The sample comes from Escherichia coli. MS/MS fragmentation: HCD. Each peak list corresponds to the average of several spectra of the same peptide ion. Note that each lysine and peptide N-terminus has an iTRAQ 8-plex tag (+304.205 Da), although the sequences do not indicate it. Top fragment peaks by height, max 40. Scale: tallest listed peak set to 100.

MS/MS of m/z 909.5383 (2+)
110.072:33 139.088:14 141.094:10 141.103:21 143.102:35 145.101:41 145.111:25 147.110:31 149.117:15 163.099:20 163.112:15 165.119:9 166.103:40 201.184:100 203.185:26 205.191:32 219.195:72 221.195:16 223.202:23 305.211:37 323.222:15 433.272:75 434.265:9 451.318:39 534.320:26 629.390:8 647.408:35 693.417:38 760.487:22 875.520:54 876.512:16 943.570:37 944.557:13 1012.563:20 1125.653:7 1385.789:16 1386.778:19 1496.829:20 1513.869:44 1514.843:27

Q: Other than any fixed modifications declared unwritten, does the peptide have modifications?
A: No, there is none to report.

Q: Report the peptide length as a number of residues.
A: A total of 10 residues.

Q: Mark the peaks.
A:
110.072  immonium H
305.211  tag ion
433.272  b1
451.318  y1
534.320  b2
629.390  b3-H2O
647.408  b3
693.417  y3
760.487  b4
875.520  b5
876.512  b5+i
943.570  y5
1012.563  b6
1125.653  b7
1385.789  y9
1386.778  y9+i

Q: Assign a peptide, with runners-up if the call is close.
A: QTLIDHLNQK, probability 99%

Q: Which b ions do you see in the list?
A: b1, b2, b3, b4, b5, b6 and b7.